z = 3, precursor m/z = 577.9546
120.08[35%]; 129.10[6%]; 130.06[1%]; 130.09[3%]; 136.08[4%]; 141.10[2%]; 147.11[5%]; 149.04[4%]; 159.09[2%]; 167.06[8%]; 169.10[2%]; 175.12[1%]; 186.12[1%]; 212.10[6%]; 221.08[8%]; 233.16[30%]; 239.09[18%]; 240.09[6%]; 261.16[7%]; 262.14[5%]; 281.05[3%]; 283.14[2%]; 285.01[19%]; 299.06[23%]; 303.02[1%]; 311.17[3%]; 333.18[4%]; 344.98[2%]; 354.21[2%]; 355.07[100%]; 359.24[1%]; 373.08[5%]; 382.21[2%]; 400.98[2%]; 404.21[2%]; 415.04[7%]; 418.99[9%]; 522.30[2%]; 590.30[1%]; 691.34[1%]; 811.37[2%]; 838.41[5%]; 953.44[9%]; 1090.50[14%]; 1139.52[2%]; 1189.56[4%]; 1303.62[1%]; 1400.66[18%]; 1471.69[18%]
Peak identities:
120.08 → imm(F)
233.16 → a2+
1400.66 → y12+
1471.69 → y13+
1090.50 → y9+
953.44 → y8+
261.16 → b2+
129.10 → y1-H2O+
147.11 → y1+
262.14 → y2+
838.41 → y7+
1189.56 → y10+
333.18 → y3+
130.09 → y1-NH3+
311.17 → internal PNV
382.21 → internal APNV
159.09 → imm(W)
283.14 → internal APN
404.21 → y4+
691.34 → y6+
590.30 → y5+
1303.62 → y11+
Candidate sequences:
1. FIAPNVHDFTWAADK 99%
Modifications: none | Chemical formula: C82H114N20O22 | Precursor mass error: +0.2 ppm | Share of listed intensity explained: 43% | Bonds covered: 13 of 14 | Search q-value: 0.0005 | Order not shown by the fragments: F1-I2

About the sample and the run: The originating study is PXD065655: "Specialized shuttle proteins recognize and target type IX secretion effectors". Derived from Flavobacterium johnsoniae. Recorded for this sample: strain: CJ1827 (streptomycin-resistant derivative of ATCC 17061); material: cell lysate; medium: Casitone Yeast Extract (CYE); extract: anti-GFP co-immunoprecipitation after DSSO cross-linking. Digestion was done with trypsin. Instrument: Q Exactive Plus. Peaks come from MaxQuant's processed lists, in which most multiply charged fragments are given as 1+.